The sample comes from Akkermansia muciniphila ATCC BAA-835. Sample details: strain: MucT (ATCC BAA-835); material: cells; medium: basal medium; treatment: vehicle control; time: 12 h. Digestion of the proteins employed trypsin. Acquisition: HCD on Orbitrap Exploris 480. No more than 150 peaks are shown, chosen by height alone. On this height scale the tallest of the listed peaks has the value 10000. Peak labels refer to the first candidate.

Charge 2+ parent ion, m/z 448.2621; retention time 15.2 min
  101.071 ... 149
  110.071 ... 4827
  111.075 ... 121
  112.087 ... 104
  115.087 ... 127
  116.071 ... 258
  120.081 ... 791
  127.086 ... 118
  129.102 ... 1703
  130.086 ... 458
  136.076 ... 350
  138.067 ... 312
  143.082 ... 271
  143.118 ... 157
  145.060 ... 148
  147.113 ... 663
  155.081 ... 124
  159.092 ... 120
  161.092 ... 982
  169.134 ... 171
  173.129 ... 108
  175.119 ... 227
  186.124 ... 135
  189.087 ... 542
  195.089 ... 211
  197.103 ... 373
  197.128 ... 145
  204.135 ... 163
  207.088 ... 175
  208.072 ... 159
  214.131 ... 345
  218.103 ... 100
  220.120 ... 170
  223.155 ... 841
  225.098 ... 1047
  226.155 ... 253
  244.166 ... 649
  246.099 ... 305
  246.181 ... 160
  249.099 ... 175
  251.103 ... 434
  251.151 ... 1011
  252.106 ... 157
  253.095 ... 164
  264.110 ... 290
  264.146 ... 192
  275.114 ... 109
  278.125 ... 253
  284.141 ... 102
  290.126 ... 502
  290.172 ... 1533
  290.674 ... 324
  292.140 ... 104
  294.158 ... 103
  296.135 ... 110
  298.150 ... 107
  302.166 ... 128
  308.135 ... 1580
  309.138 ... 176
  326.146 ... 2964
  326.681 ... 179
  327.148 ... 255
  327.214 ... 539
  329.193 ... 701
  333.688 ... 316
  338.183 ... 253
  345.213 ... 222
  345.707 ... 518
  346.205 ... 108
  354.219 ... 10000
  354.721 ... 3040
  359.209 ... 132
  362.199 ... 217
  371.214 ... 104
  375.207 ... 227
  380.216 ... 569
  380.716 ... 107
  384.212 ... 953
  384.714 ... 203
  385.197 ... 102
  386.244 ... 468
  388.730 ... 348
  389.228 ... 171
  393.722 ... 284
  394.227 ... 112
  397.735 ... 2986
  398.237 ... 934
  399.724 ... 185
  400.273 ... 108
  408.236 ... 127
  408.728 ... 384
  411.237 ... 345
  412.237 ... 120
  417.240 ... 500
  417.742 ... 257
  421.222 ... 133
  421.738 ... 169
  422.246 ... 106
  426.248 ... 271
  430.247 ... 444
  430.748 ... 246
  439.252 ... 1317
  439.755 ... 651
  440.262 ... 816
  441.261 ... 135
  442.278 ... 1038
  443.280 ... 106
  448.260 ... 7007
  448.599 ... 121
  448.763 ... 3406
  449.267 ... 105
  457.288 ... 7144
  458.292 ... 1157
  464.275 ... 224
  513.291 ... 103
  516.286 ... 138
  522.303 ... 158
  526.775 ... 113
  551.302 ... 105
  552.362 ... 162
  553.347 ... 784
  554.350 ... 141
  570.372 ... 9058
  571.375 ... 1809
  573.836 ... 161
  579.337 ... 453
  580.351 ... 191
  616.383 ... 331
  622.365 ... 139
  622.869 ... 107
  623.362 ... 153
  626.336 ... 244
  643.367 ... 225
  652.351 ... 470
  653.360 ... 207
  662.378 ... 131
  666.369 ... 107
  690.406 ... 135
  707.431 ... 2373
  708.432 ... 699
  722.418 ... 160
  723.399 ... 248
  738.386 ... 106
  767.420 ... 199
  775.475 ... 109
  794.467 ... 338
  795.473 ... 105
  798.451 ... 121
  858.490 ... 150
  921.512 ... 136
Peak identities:
m/z 147.113: y1
m/z 244.166: y2
m/z 457.288: y4
m/z 570.372: y5
m/z 707.431: y6
m/z 354.219: y6²⁺
m/z 794.467: y7
m/z 397.735: y7²⁺
m/z 189.087: b2
m/z 326.146: b3
m/z 220.120: b4²⁺
m/z 652.351: b6
m/z 326.681: b6²⁺
m/z 375.207: b7²⁺
m/z 129.102: y1-H2O
m/z 130.086: y1-NH3
m/z 226.155: y2-H2O
m/z 440.262: y4-NH3
m/z 553.347: y5-NH3
m/z 690.406: y6-NH3
m/z 345.707: y6-NH3²⁺
m/z 388.730: y7-H2O²⁺
m/z 308.135: b3-H2O
m/z 421.222: b4-H2O
m/z 161.092: a2
m/z 298.150: a3
m/z 439.252: prec-H2O²⁺
m/z 448.260: prec²⁺
m/z 197.103: int(SH-CO)
m/z 207.088: int(SH-H2O)
m/z 214.131: int(GR)
m/z 223.155: int(HL-CO)
m/z 225.098: int(SH)
m/z 251.151: int(HL)
m/z 327.214: int(LGR)
m/z 338.183: int(SHL)
m/z 464.275: int(HLGR)
m/z 110.071: Imm-H
m/z 112.087: Imm-R-NH3
m/z 111.075: Imm-H isotope
m/z 309.138: b3-H2O isotope
m/z 327.148: b3 isotope
m/z 346.205: y6-NH3²⁺ isotope
m/z 354.721: y6²⁺ isotope
m/z 389.228: y7-H2O²⁺ isotope
m/z 398.237: y7²⁺ isotope
m/z 439.755: prec-H2O²⁺ isotope
m/z 441.261: y4-NH3 isotope
m/z 448.763: prec²⁺ isotope
m/z 449.267: prec²⁺ 2nd isotope
m/z 458.292: y4 isotope
m/z 554.350: y5-NH3 isotope
m/z 571.375: y5 isotope
m/z 653.360: b6 isotope
m/z 708.432: y6 isotope
m/z 795.473: y7 isotope
First choice: TSHLGRPK (99%)
Modifications: none
Chemical formula: C38H66N14O11
Theoretical neutral mass: 894.5035 Da
Error: +6.8 ppm
Source protein: Phosphoglycerate kinase (pgk, B2UKW8)
Position in protein: 57-64
Organism: Akkermansia muciniphila
Specificity: one end was not made by the enzyme
Order not shown by the fragments: G5-R6